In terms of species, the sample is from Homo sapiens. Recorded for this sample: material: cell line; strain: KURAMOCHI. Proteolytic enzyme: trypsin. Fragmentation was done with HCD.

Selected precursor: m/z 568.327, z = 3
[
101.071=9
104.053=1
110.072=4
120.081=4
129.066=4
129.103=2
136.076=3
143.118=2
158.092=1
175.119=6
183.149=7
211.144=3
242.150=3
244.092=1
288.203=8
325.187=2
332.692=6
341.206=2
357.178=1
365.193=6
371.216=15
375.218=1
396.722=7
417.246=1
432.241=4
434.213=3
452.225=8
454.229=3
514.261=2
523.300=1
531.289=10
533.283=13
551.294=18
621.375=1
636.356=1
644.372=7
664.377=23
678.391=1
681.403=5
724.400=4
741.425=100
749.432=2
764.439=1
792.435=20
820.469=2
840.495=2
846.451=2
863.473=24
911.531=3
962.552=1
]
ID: (carb)-ALHSVLQAVPLNELR, probability 0.99
Mods: carbamylation on the N-terminus; Calculated mass: 1701.9526 Da; Cleavages seen: 12 of 14; Protein: 26S proteasome non-ATPase regulatory subunit 5 (PSMD5, Q16401); Measured neutral mass: 1701.959 Da; Order not shown by the fragments: A1-H3
Peaks accounted for:
- imm(Q), 101.071
- imm(H), 110.072
- y1-NH3, 158.092
- y1, 175.119
- internal PL-CO, 183.149
- internal PL, 211.144
- internal LQ, 242.150
- internal NE, 244.092
- y2, 288.203
- internal PLN, 325.187
- b6 2+, 332.692
- internal LNE, 357.178
- b3, 365.193
- y6 2+, 371.216
- b7 2+, 396.722
- y3, 417.246
- b8 2+, 432.241
- b4-H2O, 434.213
- b4, 452.225
- internal PLNE, 454.229
- y4-NH3, 514.261
- a5, 523.300
- y4, 531.289
- b5-H2O, 533.283
- b5, 551.294
- y5, 644.372
- b6, 664.377
- y6-NH3, 724.400
- y6, 741.425
- a7, 764.439
- b7, 792.435
- y7, 840.495
- b8-NH3, 846.451
- b8, 863.473
- y8, 911.531